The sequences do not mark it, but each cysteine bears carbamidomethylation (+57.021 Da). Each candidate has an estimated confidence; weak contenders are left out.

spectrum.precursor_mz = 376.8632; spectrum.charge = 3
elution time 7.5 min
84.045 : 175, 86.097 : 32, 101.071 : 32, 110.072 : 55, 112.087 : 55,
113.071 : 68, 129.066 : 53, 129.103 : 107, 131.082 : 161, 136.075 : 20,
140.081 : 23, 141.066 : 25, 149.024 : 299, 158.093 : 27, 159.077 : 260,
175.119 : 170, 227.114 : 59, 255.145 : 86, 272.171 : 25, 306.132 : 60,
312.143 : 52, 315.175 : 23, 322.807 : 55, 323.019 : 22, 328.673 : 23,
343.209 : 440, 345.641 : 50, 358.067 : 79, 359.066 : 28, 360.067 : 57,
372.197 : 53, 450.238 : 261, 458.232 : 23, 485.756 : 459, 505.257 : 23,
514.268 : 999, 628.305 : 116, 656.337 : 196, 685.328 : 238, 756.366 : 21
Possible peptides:
  TGASRPTDAPR, 99%
Formula: C45H77N17O17
Calculated monoisotopic mass: 1127.5683 Da
Precursor error: -0.5 ppm
Matched intensity: 68%
Protein match: SSD domain-containing protein (FRAAL6779, Q0RAY7)
Location: 843-853
Order not shown by the fragments: S4-R5, P6-T7
Peak identities:
ion	m/z
y10^2	514.268
y9^2	485.756
y3	343.209
y8^2	450.238
b2	159.077
y6	656.337
y1	175.119
a2	131.082
y2-NH3	255.145
immonium R-NH3	112.087
int(GA)	129.066
int(GASR)	372.197
int(GA-CO)	101.071
y1-NH3	158.093
y2	272.171
b2-H2O	141.066
y6^2	328.673
y10-H2O^2	505.257
int(ASR)	315.175
y4	458.232

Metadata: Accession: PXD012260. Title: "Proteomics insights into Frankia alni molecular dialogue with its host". The material is from Frankia alni ACN14a. Protease: trypsin. These spectra were measured on Q Exactive.